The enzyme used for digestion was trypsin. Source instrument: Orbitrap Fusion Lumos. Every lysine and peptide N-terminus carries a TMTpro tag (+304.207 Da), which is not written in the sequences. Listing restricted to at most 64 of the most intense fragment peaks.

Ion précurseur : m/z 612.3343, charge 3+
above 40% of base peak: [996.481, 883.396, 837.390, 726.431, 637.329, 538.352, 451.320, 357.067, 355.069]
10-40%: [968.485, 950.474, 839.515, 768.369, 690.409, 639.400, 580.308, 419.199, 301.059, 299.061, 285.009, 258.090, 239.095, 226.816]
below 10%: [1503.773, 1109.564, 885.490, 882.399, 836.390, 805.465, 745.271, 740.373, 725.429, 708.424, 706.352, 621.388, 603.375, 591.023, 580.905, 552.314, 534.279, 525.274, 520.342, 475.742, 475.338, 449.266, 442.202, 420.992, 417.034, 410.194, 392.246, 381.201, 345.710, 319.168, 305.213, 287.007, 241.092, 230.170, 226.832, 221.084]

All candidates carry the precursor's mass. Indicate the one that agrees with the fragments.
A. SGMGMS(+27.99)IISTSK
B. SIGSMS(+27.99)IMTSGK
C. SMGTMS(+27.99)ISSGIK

The peptide is SGMGMS(+27.99)IISTSK (A). b and y ion matches: 13 for A, 3 for B and 3 for C.

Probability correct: 90%
Fragment annotation: y1 (451.320); y2 (538.352); y3 (639.400); y4 (726.431); y5 (839.515); b1 (392.246); b2 (449.266); b3 (580.308); b4 (637.329); b5 (768.369); b6 (883.396); b7 (996.481); b8 (1109.564); y2-H2O (520.342); y3-H2O (621.388); y4-H2O (708.424); a3 (552.314); a5 (740.373); a7 (968.485); tag ion (305.213)